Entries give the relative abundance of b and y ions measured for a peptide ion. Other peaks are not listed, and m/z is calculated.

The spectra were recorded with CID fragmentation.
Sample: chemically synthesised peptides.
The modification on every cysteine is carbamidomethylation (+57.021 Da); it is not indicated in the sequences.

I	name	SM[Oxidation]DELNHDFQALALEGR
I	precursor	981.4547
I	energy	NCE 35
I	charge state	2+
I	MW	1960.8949
#1 350.102|5 <b(3)>
#2 361.183|14 <y(3)>
#3 429.246|1 <y(8)(2+)>
#4 474.267|29 <y(4)>
#5 479.144|6 <b(4)>
#6 545.304|52 <y(5)>
#7 553.216|1 <b(9)(2+)>
#8 560.293|1 <y(10)(2+)>
#9 592.228|5 <b(5)>
#10 617.246|1 <b(10)(2+)>
#11 628.823|13 <y(11)(2+)>
#12 652.764|1 <b(11)(2+)>
#13 658.388|33 <y(6)>
#14 685.844|15 <y(12)(2+)>
#15 706.271|6 <b(6)>
#16 729.425|48 <y(7)>
#17 742.386|18 <y(13)(2+)>
#18 744.825|1 <b(13)(2+)>
#19 801.367|1 <b(14)(2+)>
#20 806.908|63 <y(14)(2+)>
#21 843.330|23 <b(7)>
#22 857.484|34 <y(8)>
#23 864.421|48 <y(15)(2+)>
#24 865.888|2 <b(15)(2+)>
#25 894.399|25 <b(16)(2+)>
#26 958.357|40 <b(8)>
#27 1004.552|92 <y(9)>
#28 1105.426|15 <b(9)>
#29 1119.579|100 <y(10)>
#30 1233.484|20 <b(10)>
#31 1256.638|89 <y(11)>
#32 1304.521|17 <b(11)>
#33 1370.681|63 <y(12)>
#34 1417.605|28 <b(12)>
#35 1483.765|15 <y(13)>
#36 1488.642|25 <b(13)>
#37 1601.726|14 <b(14)>
#38 1612.808|2 <y(14)>
#39 1727.835|2 <y(15)>
#40 1730.769|20 <b(15)>
#41 1787.791|4 <b(16)>
#42 1874.870|1 <y(16)>

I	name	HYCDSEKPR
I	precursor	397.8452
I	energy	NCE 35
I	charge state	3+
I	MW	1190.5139
#1 136.589|1 <y(2)(2+)>
#2 175.119|11 <y(1)>
#3 200.637|5 <y(3)(2+)>
#4 231.084|2 <b(3)(2+)>
#5 265.158|3 <y(4)(2+)>
#6 272.172|47 <y(2)>
#7 288.597|1 <b(4)(2+)>
#8 301.130|19 <b(2)>
#9 308.674|100 <y(5)(2+)>
#10 332.113|5 <b(5)(2+)>
#11 366.188|4 <y(6)(2+)>
#12 400.267|3 <y(3)>
#13 446.203|50 <y(7)(2+)>
#14 461.160|3 <b(3)>
#15 527.735|98 <y(8)(2+)>
#16 529.309|10 <y(4)>
#17 576.187|51 <b(4)>
#18 616.341|8 <y(5)>
#19 663.219|3 <b(5)>
#20 731.368|5 <y(6)>
#21 792.262|7 <b(6)>
#22 891.399|1 <y(7)>
#23 920.357|1 <b(7)>

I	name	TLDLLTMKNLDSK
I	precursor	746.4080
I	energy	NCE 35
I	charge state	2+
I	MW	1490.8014
#1 215.139|3 <b(2)>
#2 234.145|26 <y(2)>
#3 330.166|35 <b(3)>
#4 349.172|10 <y(3)>
#5 418.221|1 <y(7)(2+)>
#6 443.250|21 <b(4)>
#7 462.256|5 <y(4)>
#8 468.745|4 <y(8)(2+)>
#9 515.784|1 <b(9)(2+)>
#10 525.287|3 <y(9)(2+)>
#11 556.334|12 <b(5)>
#12 576.299|33 <y(5)>
#13 581.829|40 <y(10)(2+)>
#14 639.342|62 <y(11)(2+)>
#15 657.382|9 <b(6)>
#16 673.355|7 <b(12)(2+)>
#17 695.884|7 <y(12)(2+)>
#18 704.394|35 <y(6)>
#19 788.422|6 <b(7)>
#20 835.434|41 <y(7)>
#21 916.517|3 <b(8)>
#22 936.482|100 <y(8)>
#23 1030.560|7 <b(9)>
#24 1049.566|47 <y(9)>
#25 1143.644|9 <b(10)>
#26 1162.650|9 <y(10)>
#27 1258.671|89 <b(11)>
#28 1277.677|16 <y(11)>
#29 1345.703|10 <b(12)>

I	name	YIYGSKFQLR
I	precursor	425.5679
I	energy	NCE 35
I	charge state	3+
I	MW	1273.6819
#1 175.119|1 <y(1)>
#2 208.634|1 <y(3)(2+)>
#3 277.155|10 <b(2)>
#4 282.169|1 <y(4)(2+)>
#5 288.203|1 <y(2)>
#6 346.216|1 <y(5)(2+)>
#7 356.687|1 <b(6)(2+)>
#8 389.732|1 <y(6)(2+)>
#9 416.262|1 <y(3)>
#10 418.243|6 <y(7)(2+)>
#11 430.221|1 <b(7)(2+)>
#12 440.218|1 <b(3)>
#13 494.250|1 <b(8)(2+)>
#14 497.239|1 <b(4)>
#15 499.775|100 <y(8)(2+)>
#16 550.792|1 <b(9)(2+)>
#17 556.317|2 <y(9)(2+)>
#18 563.330|1 <y(4)>
#19 584.271|1 <b(5)>
#20 691.425|1 <y(5)>
#21 712.366|1 <b(6)>
#22 778.457|1 <y(6)>
#23 835.478|1 <y(7)>
#24 859.435|1 <b(7)>
#25 987.493|1 <b(8)>
#26 998.542|1 <y(8)>

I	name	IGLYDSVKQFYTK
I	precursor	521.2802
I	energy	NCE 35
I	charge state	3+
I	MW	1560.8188
#1 147.113|1 <y(1)>
#2 171.113|2 <b(2)>
#3 248.160|1 <y(2)>
#4 284.197|1 <b(3)>
#5 343.679|1 <y(5)(2+)>
#6 407.727|1 <y(6)(2+)>
#7 411.224|1 <y(3)>
#8 438.745|1 <b(8)(2+)>
#9 447.260|1 <b(4)>
#10 457.261|1 <y(7)(2+)>
#11 500.777|3 <y(8)(2+)>
#12 502.774|1 <b(9)(2+)>
#13 558.290|2 <y(9)(2+)>
#14 558.292|2 <y(4)>
#15 562.287|1 <b(5)>
#16 576.308|1 <b(10)(2+)>
#17 639.822|10 <y(10)(2+)>
#18 649.319|1 <b(6)>
#19 657.840|1 <b(11)(2+)>
#20 686.351|1 <y(5)>
#21 696.364|40 <y(11)(2+)>
#22 708.364|1 <b(12)(2+)>
#23 724.875|100 <y(12)(2+)>
#24 748.388|1 <b(7)>
#25 814.446|1 <y(6)>
#26 876.483|1 <b(8)>
#27 913.514|1 <y(7)>
#28 1000.546|1 <y(8)>
#29 1004.541|1 <b(9)>
#30 1115.573|1 <y(9)>
#31 1151.609|1 <b(10)>
#32 1278.636|1 <y(10)>

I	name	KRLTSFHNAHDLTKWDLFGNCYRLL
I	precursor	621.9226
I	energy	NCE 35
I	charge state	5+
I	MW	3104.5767
#1 196.127|1 <b(5)(3+)>
#2 201.147|1 <y(3)(2+)>
#3 245.150|5 <b(6)(3+)>
#4 245.186|5 <y(2)>
#5 282.679|3 <y(4)(2+)>
#6 285.203|1 <b(2)>
#7 328.851|1 <b(8)(3+)>
#8 362.694|25 <y(5)(2+)>
#9 367.221|1 <b(6)(2+)>
#10 398.216|7 <b(10)(3+)>
#11 398.287|7 <b(3)>
#12 401.287|40 <y(3)>
#13 419.716|24 <y(6)(2+)>
#14 435.751|4 <b(7)(2+)>
#15 436.558|25 <b(11)(3+)>
#16 448.226|18 <y(7)(2+)>
#17 474.253|14 <b(12)(3+)>
#18 492.772|5 <b(8)(2+)>
#19 499.335|2 <b(4)>
#20 507.936|8 <b(13)(3+)>
#21 521.761|17 <y(8)(2+)>
#22 528.291|11 <b(9)(2+)>
#23 562.620|2 <y(13)(3+)>
#24 564.350|100 <y(4)>
#25 578.303|11 <y(9)(2+)>
#26 586.367|5 <b(5)>
#27 596.820|56 <b(10)(2+)>
#28 638.657|3 <y(15)(3+)>
#29 651.003|28 <b(16)(3+)>
#30 654.334|16 <b(11)(2+)>
#31 688.697|50 <b(17)(3+)>
#32 708.023|23 <y(17)(3+)>
#33 710.876|8 <b(12)(2+)>
#34 724.381|58 <y(5)>
#35 733.436|11 <b(6)>
#36 737.720|50 <b(18)(3+)>
#37 746.037|13 <y(18)(3+)>
#38 761.400|14 <b(13)(2+)>
#39 792.903|3 <y(12)(2+)>
#40 794.742|49 <b(20)(3+)>
#41 825.447|4 <b(14)(2+)>
#42 838.424|17 <y(6)>
#43 840.746|4 <y(20)(3+)>
#44 843.427|7 <y(13)(2+)>
#45 848.085|33 <b(21)(3+)>
#46 870.494|1 <b(7)>
#47 895.445|23 <y(7)>
#48 899.969|5 <y(14)(2+)>
#49 902.440|1 <b(22)(3+)>
#50 903.439|1 <y(22)(3+)>
#51 918.487|1 <b(15)(2+)>
#52 941.134|1 <y(23)(3+)>
#53 954.473|2 <b(23)(3+)>
#54 957.483|6 <y(15)(2+)>
#55 976.000|2 <b(16)(2+)>
#56 984.537|1 <b(8)>
#57 993.168|1 <y(24)(3+)>
#58 1032.542|1 <b(17)(2+)>
#59 1042.514|2 <y(8)>
#60 1055.574|1 <b(9)>
#61 1061.531|1 <y(17)(2+)>
#62 1106.077|1 <b(18)(2+)>
#63 1118.552|1 <y(18)(2+)>
#64 1155.598|1 <y(9)>
#65 1271.624|1 <b(21)(2+)>
#66 1307.660|1 <b(11)>
#67 1456.704|1 <y(11)>

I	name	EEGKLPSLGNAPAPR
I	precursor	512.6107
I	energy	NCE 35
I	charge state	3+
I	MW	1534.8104
#1 172.108|1 <y(3)(2+)>
#2 175.119|1 <y(1)>
#3 220.634|17 <y(4)(2+)>
#4 256.153|4 <y(5)(2+)>
#5 259.092|1 <b(2)>
#6 272.172|4 <y(2)>
#7 279.150|1 <b(5)(2+)>
#8 313.174|3 <y(6)(2+)>
#9 327.676|1 <b(6)(2+)>
#10 341.685|3 <y(7)(2+)>
#11 343.209|3 <y(3)>
#12 371.193|1 <b(7)(2+)>
#13 398.227|2 <y(8)(2+)>
#14 440.262|100 <y(4)>
#15 444.209|1 <b(4)>
#16 456.245|3 <b(9)(2+)>
#17 490.270|9 <y(10)(2+)>
#18 546.812|4 <y(11)(2+)>
#19 548.785|14 <b(11)(2+)>
#20 557.293|1 <b(5)>
#21 597.312|1 <b(12)(2+)>
#22 625.342|5 <y(6)>
#23 639.370|6 <y(13)(2+)>
#24 654.346|2 <b(6)>
#25 681.357|1 <b(14)(2+)>
#26 682.363|5 <y(7)>
#27 703.891|2 <y(14)(2+)>
#28 741.378|1 <b(7)>
#29 795.447|1 <y(8)>
#30 854.462|1 <b(8)>
#31 882.479|1 <y(9)>
#32 911.483|1 <b(9)>
#33 1025.526|1 <b(10)>
#34 1096.563|1 <b(11)>

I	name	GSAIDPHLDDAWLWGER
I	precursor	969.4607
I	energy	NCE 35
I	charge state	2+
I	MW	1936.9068
#1 304.162|1 <y(2)>
#2 329.182|1 <b(4)>
#3 361.183|3 <y(3)>
#4 396.206|1 <b(8)(2+)>
#5 444.209|1 <b(5)>
#6 511.233|1 <b(10)(2+)>
#7 541.262|1 <b(6)>
#8 546.751|1 <b(11)(2+)>
#9 547.262|7 <y(4)>
#10 574.262|1 <y(9)(2+)>
#11 660.346|7 <y(5)>
#12 678.321|2 <b(7)>
#13 696.333|1 <b(13)(2+)>
#14 699.333|8 <y(11)(2+)>
#15 747.860|100 <y(12)(2+)>
#16 789.373|1 <b(14)(2+)>
#17 791.405|5 <b(8)>
#18 805.373|4 <y(13)(2+)>
#19 846.426|7 <y(6)>
#20 861.915|2 <y(14)(2+)>
#21 882.405|1 <b(16)(2+)>
#22 897.434|3 <y(15)(2+)>
#23 906.432|3 <b(9)>
#24 917.463|17 <y(7)>
#25 940.950|2 <y(16)(2+)>
#26 1021.458|6 <b(10)>
#27 1032.490|10 <y(8)>
#28 1092.496|3 <b(11)>
#29 1147.517|20 <y(9)>
#30 1260.601|21 <y(10)>
#31 1278.575|4 <b(12)>
#32 1391.659|5 <b(13)>
#33 1397.660|4 <y(11)>
#34 1494.712|20 <y(12)>
#35 1577.738|4 <b(14)>
#36 1609.739|5 <y(13)>
#37 1634.760|1 <b(15)>
#38 1722.823|1 <y(14)>
#39 1763.802|1 <b(16)>
#40 1793.861|1 <y(15)>
#41 1880.893|1 <y(16)>

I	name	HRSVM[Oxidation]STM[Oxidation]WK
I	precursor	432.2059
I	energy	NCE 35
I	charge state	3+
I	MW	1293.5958
#1 147.113|25 <y(1)>
#2 167.100|2 <y(2)(2+)>
#3 191.103|11 <b(3)(2+)>
#4 240.617|25 <y(3)(2+)>
#5 240.638|25 <b(4)(2+)>
#6 291.141|7 <y(4)(2+)>
#7 294.167|8 <b(2)>
#8 314.155|100 <b(5)(2+)>
#9 333.192|25 <y(2)>
#10 334.657|9 <y(5)(2+)>
#11 357.671|17 <b(6)(2+)>
#12 381.199|8 <b(3)>
#13 408.175|30 <y(6)(2+)>
#14 408.195|30 <b(7)(2+)>
#15 457.709|16 <y(7)(2+)>
#16 480.228|53 <y(3)>
#17 480.268|53 <b(4)>
#18 481.713|57 <b(8)(2+)>
#19 574.752|59 <b(9)(2+)>
#20 579.276|60 <y(9)(2+)>
#21 581.275|24 <y(4)>
#22 627.303|12 <b(5)>
#23 668.307|57 <y(5)>
#24 714.335|3 <b(6)>
#25 815.343|12 <y(6)>
#26 815.383|12 <b(7)>
#27 914.411|3 <y(7)>
#28 962.418|9 <b(8)>
#29 1001.443|1 <y(8)>

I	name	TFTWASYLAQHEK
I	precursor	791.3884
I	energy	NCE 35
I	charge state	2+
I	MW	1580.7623
#1 249.123|6 <b(2)>
#2 276.155|4 <y(2)>
#3 350.171|7 <b(3)>
#4 413.214|19 <y(3)>
#5 488.248|3 <y(8)(2+)>
#6 536.250|3 <b(4)>
#7 541.273|16 <y(4)>
#8 607.287|6 <b(5)>
#9 612.310|48 <y(5)>
#10 616.807|28 <y(10)(2+)>
#11 667.330|84 <y(11)(2+)>
#12 694.320|3 <b(6)>
#13 718.336|2 <b(12)(2+)>
#14 725.394|36 <y(6)>
#15 740.865|8 <y(12)(2+)>
#16 857.383|1 <b(7)>
#17 888.457|35 <y(7)>
#18 970.467|4 <b(8)>
#19 975.489|100 <y(8)>
#20 1041.504|3 <b(9)>
#21 1046.526|67 <y(9)>
#22 1169.563|4 <b(10)>
#23 1232.606|29 <y(10)>
#24 1306.621|11 <b(11)>
#25 1333.654|20 <y(11)>
#26 1435.664|11 <b(12)>

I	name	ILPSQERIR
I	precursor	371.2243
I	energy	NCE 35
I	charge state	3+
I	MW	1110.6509
#1 144.605|1 <y(2)(2+)>
#2 175.119|3 <y(1)>
#3 227.175|23 <b(2)>
#4 287.177|1 <y(4)(2+)>
#5 288.203|2 <y(2)>
#6 324.228|1 <b(3)>
#7 351.206|1 <y(5)(2+)>
#8 394.722|1 <y(6)(2+)>
#9 411.260|1 <b(4)>
#10 412.735|2 <b(7)(2+)>
#11 443.249|100 <y(7)(2+)>
#12 444.304|10 <y(3)>
#13 469.277|1 <b(8)(2+)>
#14 499.791|4 <y(8)(2+)>
#15 539.319|4 <b(5)>
#16 573.347|1 <y(4)>